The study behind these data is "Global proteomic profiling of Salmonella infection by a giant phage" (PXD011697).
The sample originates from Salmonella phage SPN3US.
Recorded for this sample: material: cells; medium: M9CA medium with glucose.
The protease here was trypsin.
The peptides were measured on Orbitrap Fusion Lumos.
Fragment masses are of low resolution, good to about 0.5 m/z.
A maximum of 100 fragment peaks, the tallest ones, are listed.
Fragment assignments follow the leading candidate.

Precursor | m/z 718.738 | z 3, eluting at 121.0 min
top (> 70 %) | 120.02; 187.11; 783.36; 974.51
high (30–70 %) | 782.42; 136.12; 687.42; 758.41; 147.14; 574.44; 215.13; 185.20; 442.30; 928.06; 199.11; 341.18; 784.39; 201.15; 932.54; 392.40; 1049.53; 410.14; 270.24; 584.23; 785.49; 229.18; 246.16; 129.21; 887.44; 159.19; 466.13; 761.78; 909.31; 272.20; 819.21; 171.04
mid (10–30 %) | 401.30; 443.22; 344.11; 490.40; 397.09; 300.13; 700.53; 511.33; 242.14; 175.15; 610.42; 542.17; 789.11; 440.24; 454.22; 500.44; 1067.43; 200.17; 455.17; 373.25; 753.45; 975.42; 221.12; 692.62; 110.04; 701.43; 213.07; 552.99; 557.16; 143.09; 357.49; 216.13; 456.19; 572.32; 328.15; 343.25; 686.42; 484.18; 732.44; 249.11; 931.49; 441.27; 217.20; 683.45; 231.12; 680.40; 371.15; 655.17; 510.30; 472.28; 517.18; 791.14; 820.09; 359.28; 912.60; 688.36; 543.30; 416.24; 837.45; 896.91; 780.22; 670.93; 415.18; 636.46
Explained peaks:
y1+ +K: 147.14
y2+ +V: 246.16
y3+ +L: 359.28
y5+ +SQ: 574.44
y6+ +L: 687.42
y7+ +A: 758.41
y8+ +E: 887.44
y9+ +S: 974.51
b2+ +TL: 215.13
b3+ +L: 328.15
b5+ +QQ: 584.23
b15++: 791.14
a2+: 187.11
y6+ iso1: 688.36
y9+ iso1: 975.42
Peptide: TLLQQPDLASLSEALSQLVK
Probability: 99%
Modified residues: none | Matched intensity: 20% | Residues the ladder does not order: T1-L2, P6-L11, S16-Q17